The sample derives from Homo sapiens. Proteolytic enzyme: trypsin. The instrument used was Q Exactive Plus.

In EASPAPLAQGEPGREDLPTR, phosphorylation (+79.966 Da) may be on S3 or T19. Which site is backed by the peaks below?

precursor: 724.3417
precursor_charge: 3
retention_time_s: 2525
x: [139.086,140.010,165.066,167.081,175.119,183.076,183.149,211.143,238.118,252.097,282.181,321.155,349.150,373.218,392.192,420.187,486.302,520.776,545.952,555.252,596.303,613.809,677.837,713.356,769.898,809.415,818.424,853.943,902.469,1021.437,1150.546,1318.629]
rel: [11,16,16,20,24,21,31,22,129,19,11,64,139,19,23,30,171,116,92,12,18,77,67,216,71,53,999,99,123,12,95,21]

Evidence: y4 at 486.302, y13^2 at 713.356 and y15^2 at 818.424. Fits S3. Does not fit T19. S3 is the site: EAS[+79.9663]PAPLAQGEPGREDLPTR.

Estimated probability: 99%
Peaks accounted for: {"y1": 175.119, "b2-18": 183.076, "internal PL-28": 183.149, "internal PL": 211.143, "internal APL": 282.181, "y3": 373.218, "y4": 486.302, "y9^2": 520.776, "internal PGRED": 555.252, "internal PLAQGE": 596.303, "y11^2": 613.809, "y12^2": 677.837, "y13^2": 713.356, "y14^2": 769.898, "y15-18^2": 809.415, "y15^2": 818.424, "y16^2": 853.943, "y17^2": 902.469}